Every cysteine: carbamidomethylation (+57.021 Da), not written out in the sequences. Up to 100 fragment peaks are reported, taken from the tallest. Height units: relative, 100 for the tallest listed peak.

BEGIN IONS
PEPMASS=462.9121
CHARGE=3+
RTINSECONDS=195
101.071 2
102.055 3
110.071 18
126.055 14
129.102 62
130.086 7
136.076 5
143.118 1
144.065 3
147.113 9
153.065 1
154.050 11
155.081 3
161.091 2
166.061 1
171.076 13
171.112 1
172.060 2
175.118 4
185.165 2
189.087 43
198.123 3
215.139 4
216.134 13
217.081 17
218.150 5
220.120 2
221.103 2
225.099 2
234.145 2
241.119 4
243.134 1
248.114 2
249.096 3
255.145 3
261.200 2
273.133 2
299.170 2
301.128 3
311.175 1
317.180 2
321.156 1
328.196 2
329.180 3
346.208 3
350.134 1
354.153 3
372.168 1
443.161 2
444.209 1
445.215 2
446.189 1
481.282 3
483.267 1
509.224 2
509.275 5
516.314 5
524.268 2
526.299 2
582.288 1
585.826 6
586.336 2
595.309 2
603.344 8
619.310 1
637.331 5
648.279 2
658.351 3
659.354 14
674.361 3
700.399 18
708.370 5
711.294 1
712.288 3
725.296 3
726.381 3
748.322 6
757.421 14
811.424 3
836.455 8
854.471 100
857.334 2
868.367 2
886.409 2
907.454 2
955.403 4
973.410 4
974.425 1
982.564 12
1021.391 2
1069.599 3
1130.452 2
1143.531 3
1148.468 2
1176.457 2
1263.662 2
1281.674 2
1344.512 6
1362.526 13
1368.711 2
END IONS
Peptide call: SETSKPGPSGLQAK
Confidence in the match: 0.99
Other candidates: none in contention
PTMs: none
Elemental formula: C58H99N17O22
Calculated monoisotopic mass: 1385.7151 Da
Precursor mass error: -0.4 ppm
Precursor neutral mass: 1385.714 Da
Stretches of unproven order: S1-E2, G10-L11
Assignments:
* 101.071 = immonium Q
* 102.055 = immonium E
* 129.102 = y_1-H2O
* 130.086 = y_1-NH3
* 143.118 = int(GL-CO)
* 147.113 = y_1
* 155.081 = int(PG)
* 171.112 = int(GL)
* 189.087 = a_2
* 198.123 = int(SK-H2O)
* 216.134 = int(SK)
* 217.081 = b_2
* 218.150 = y_2
* 299.170 = int(GLQ)
* 317.180 = int(TSK)
* 328.196 = y_3-H2O
* 329.180 = y_3-NH3
* 346.208 = y_3
* 509.275 = int(PGPSGL)
* 516.314 = y_5
* 526.299 = y_11-H2O^2
* 585.826 = y_12^2
* 603.344 = y_6
* 700.399 = y_7
* 757.421 = y_8
* 836.455 = y_9-H2O
* 854.471 = y_9
* 982.564 = y_10
* 1069.599 = y_11
* 1281.674 = y_13-H2O

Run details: Proteins were subjected to digestion with trypsin. The experiment used Orbitrap Fusion Lumos as its mass spectrometer.